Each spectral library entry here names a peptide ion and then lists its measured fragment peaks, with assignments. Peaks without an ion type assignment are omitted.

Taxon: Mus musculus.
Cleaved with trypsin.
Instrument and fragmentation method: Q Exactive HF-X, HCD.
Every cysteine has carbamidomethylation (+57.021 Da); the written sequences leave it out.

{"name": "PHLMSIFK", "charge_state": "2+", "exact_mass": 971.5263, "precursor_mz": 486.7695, "Mz": [110.072,120.081,129.102,130.087,147.113,207.125,235.119,294.182,438.244,625.338,738.424,875.478], "intensity": [318,893,480,295,494,183,999,342,843,273,586,191], "assignment": ["imm H","imm F","y1-H2O","y1-NH3","y1","a2","b2","y2","y7 2+","y5","y6","y7"]}
Chance of being right: 0.99

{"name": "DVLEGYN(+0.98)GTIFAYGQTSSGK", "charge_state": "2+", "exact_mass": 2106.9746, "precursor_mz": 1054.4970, "Mz": [101.071,129.103,136.076,187.108,204.135,215.103,215.140,243.134,291.167,300.157,328.187,378.199,457.232,479.249,514.252,607.301,649.317,664.327,677.311,827.392,898.428,1045.496,1158.582,1259.629,1316.657,1431.675,1594.737,1651.759], "intensity": [135,145,133,379,125,908,140,366,191,284,440,252,200,278,240,111,146,852,195,592,714,999,286,194,231,712,115,244], "assignment": ["imm Q","y1-H2O","imm Y","a2","y2","b2","int TI","int LE","y3","int LEG","b3","y4","b4","y5","b5","y6","a6","y7","b6","y8","y9","y10","y11","y12","y13","y14","y15","y16"]}
Chance of being right: 0.99